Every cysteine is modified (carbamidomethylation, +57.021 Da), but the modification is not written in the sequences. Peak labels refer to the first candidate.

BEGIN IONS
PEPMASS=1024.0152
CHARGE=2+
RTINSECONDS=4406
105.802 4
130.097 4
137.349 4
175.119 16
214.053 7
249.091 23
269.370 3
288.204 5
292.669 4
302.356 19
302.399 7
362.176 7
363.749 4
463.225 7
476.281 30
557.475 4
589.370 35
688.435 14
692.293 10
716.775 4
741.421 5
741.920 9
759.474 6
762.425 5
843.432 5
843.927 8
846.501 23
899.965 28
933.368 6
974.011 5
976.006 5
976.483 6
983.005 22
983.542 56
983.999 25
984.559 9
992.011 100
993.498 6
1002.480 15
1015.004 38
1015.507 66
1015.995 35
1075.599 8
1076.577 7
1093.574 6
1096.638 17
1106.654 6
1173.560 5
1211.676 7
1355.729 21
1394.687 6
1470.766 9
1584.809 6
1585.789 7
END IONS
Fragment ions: {"175.12": "y1", "249.09": "b2", "288.20": "y2", "362.18": "b3", "463.23": "b4", "476.28": "y4", "589.37": "y5", "688.44": "y6", "692.29": "b6", "759.47": "y7", "843.43": "y16++", "843.93": "y16++ iso1", "846.50": "y8", "899.97": "y17++", "933.37": "b9-H2O", "992.01": "parent-CH4SO++", "1015.00": "parent-H2O++", "1015.51": "parent-NH3++", "1096.64": "y10", "1211.68": "y11", "1355.73": "y13", "1470.77": "y14", "1584.81": "y15"}
Best match: TM(ox)LTNDGSDIHSAVLSTIR
How sure: 90%
Formula: C84H143N25O32S
Calculated mass: 2046.0052 Da
Precursor mass error: +5.2 ppm
Share of listed intensity explained: 61%
Protein: Phosphorylase b kinase regulatory subunit alpha, liver isoform (PHKA2, P46019)
Position in protein: 569-587
Species: Homo sapiens
Precursor neutral mass: 2046.016 Da
Order not shown by the fragments: T1-M2, G7-S8, I10-H11, S16-T17

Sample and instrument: Species: Homo sapiens. Sample details: material: cultured breast cancer cells. Proteolysis: trypsin. Fragmentation was done with HCD.